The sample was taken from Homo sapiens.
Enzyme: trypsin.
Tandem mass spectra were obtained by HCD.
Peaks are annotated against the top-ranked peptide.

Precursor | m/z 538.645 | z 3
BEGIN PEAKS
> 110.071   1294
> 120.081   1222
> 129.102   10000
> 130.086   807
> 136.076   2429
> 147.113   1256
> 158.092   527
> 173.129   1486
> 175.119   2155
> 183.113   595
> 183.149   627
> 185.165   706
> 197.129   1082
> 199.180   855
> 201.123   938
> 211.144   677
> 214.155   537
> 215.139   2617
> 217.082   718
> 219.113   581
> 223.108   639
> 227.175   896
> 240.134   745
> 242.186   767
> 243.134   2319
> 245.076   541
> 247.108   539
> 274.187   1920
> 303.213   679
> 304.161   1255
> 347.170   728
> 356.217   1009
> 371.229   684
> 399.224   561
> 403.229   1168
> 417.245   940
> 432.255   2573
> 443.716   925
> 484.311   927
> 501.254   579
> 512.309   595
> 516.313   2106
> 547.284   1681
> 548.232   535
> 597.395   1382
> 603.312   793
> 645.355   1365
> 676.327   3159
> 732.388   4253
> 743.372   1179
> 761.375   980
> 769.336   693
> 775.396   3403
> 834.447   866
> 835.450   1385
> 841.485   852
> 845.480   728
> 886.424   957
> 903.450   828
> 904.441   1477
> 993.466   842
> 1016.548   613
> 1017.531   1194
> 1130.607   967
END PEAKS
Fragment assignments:
147.11,y1+ +K
303.21,y2+ +R
432.26,y3+ +E
547.28,y4+ +D
676.33,y5+ +E
775.40,y6+ +V
903.45,y7+ +Q
1016.55,y8+ +L
242.19,b2+ +LK
371.23,b3+ +E
484.31,b4+ +I
597.40,b5+ +L
129.10,y1-H2O+
130.09,y1-NH3+
886.42,y7-NH3+
443.72,y7-NH3++
356.22,internal EIL
Best hit: LKEILLQVEDERK via the M+1 peak
P(correct): 65%
Lower-ranked matches: LKEILLQ(deam)VEDERK [25%]
The extra dalton could be deamidation or an isotope peak.
Taxon: Homo sapiens; Neutral mass: 1612.913 Da (M+1 peak)